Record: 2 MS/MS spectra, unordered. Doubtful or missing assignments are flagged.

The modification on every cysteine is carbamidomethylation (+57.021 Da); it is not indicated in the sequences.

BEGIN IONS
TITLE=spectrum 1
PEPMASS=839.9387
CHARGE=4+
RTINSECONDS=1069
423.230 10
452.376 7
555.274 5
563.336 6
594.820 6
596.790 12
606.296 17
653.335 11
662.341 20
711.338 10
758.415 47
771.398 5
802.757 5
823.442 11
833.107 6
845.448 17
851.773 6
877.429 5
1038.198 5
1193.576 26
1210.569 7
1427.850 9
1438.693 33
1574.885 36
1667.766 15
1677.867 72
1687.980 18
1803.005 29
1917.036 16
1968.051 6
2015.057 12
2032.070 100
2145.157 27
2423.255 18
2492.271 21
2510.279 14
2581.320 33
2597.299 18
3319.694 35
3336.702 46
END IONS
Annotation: nothing assigned
Best candidate: not identified

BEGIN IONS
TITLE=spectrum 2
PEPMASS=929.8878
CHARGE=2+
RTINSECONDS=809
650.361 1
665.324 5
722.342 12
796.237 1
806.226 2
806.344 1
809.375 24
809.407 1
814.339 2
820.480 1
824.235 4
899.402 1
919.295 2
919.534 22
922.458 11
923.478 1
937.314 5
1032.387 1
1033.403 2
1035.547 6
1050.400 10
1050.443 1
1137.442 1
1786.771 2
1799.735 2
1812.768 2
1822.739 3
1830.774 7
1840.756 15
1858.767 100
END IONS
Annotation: nothing assigned
Best candidate: no reliable match

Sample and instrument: Sample: Homo sapiens. Cleavage enzyme: trypsin. Fragment spectra were generated by CID and measured on timsTOF Pro.